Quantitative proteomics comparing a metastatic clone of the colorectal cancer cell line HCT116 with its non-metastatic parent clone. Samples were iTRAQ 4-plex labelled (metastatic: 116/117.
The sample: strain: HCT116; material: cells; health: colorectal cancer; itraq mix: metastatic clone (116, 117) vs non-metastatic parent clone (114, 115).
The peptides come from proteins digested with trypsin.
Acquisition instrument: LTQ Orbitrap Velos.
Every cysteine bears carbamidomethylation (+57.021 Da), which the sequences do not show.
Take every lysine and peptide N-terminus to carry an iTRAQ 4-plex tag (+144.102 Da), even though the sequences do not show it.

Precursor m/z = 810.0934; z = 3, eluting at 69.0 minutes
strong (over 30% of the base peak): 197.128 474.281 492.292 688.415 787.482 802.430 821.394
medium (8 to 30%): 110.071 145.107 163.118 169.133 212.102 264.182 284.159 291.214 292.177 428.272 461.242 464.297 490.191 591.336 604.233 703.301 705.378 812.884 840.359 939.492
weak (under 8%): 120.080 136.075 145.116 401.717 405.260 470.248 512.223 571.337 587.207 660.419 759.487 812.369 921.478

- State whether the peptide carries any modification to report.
  No modifications to list.

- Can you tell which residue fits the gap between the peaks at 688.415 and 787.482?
  The match is valine (V): gap 99.067, residue mass 99.068.

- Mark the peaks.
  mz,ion
291.214,y1 +K
428.272,y2 +H
591.336,y3 +Y
705.378,y4 +N
802.430,y5 +P
401.717,y5 2+
939.492,y6 +H
470.248,y6 2+
821.394,y12 2+
292.177,b1 +F
405.260,b2 +L
492.292,b3 +S
688.415,b5 +PV
787.482,b6 +V
812.884,y12-NH3 2+
474.281,b3-H2O
571.337,b4-H2O
264.182,a1
464.297,a3
660.419,a5
759.487,a6
169.133,int PV-CO
197.128,int PV
212.102,int PN
284.159,int SPV
490.191,int PNYD
512.223,int HPNY
604.233,int PNYDN
703.301,int PNYDNV
110.071,immonium H
120.080,immonium F
136.075,immonium Y

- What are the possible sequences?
    FLSPVVPNYDNVHPNYHK 99%